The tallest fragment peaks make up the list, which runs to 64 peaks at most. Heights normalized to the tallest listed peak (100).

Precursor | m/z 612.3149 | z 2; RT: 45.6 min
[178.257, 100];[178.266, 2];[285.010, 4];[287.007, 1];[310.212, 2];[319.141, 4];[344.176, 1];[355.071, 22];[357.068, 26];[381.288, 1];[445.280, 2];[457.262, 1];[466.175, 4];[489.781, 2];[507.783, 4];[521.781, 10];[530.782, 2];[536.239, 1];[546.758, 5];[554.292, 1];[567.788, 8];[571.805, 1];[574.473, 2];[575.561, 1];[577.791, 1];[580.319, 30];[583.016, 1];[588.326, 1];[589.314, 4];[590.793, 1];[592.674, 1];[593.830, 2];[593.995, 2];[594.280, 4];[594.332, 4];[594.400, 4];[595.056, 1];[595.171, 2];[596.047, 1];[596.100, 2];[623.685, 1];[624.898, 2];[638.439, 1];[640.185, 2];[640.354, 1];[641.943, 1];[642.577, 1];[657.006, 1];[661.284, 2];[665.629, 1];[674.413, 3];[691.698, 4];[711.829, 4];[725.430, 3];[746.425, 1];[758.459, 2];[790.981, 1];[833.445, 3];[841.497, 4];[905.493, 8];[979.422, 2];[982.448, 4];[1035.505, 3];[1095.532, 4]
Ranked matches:
1) KLFQQIM(+15.99)HY	0.90
Mods: oxidation on M7
Formula: C57H86N14O14S
Theoretical neutral mass: 1222.6169 Da
Source protein: Vacuolar protein sorting-associated protein 11 homolog (VPS11, Q9H270)
Residues whose order the peaks leave open: F3-I6
Fragment matches: 319.141 = y2, 466.175 = y3, 521.781 = b8²⁺, 580.319 = p-CH4SO²⁺, 758.459 = b6, 841.497 = b7-CH4SO, 905.493 = b7, 982.448 = y7, 1095.532 = y8

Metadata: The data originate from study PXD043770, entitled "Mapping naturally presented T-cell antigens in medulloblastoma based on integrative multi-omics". The sample material stems from Homo sapiens. Experimental condition: material: brain tumor tissue; clinical group: medulloblastoma; extract: HLA class I immunoprecipitation (W6/32). The experiment did not involve protease digestion of the sample. Fragmentation was carried out by CID, with Orbitrap Fusion Lumos as the instrument.